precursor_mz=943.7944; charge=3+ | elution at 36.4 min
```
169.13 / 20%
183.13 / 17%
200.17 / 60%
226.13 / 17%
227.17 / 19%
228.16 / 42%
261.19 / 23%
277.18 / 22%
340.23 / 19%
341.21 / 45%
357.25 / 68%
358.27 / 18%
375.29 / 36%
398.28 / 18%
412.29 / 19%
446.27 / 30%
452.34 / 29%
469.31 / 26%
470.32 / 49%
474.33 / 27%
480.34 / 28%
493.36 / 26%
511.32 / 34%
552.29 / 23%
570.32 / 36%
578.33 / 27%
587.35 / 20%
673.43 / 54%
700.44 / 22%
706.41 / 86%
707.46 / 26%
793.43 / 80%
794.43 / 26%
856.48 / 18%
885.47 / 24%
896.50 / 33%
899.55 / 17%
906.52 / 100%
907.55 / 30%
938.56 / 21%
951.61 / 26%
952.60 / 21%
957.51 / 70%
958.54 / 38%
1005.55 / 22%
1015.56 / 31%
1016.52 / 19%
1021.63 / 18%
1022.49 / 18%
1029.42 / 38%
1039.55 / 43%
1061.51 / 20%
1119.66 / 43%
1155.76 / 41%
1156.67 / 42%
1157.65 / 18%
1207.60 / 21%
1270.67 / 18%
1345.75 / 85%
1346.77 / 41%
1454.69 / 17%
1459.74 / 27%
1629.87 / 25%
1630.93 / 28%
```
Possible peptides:
* QVEIPQDQTPAYNPENVLSPEFEGK - firm, 99%
Mods: none | Monoisotopic mass: 2828.3505 Da | Error: +3.9 ppm | Share of listed intensity explained: 50% | Bonds covered: 14 of 24 | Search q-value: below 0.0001 | Taxon: Nitrosopumilus maritimus | Observed mass: 2828.361 Da | Residues whose order the peaks leave open: Q1-V2, P5-Q8, P10-A11, P14-E15, P20-E21, F22-K25
Annotation: 906.52 [y8], 706.41 [y6], 1345.75 [y12], 793.43 [y7], 357.25 [b3], 200.17 [a2], 673.43 [y12^2+], 470.32 [b4], 1039.55 [b9], 1119.66 [y10], 228.16 [b2], 1346.77 [y12 isotope], 907.55 [y8 isotope], 452.34 [b4-18], 480.34 [y4], 1459.74 [y13], 707.46 [y6 isotope], 794.43 [y7 isotope], 1005.55 [y9], 938.56 [b8], 1207.60 [b11], 340.23 [b3-17], 358.27 [b3 isotope], 1021.63 [b9-18], 1022.49 [b9-17]

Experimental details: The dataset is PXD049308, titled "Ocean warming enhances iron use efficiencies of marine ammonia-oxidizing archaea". Sample organism: Nitrosopumilus maritimus SCM1. Sample conditions: strain: SCM1; material: whole cells; medium: trace metal clean medium with 1 mM ammonia. The proteins had been digested by trypsin. Mass spectrometer used: Orbitrap Fusion. Fragment tolerance: 0.5 m/z.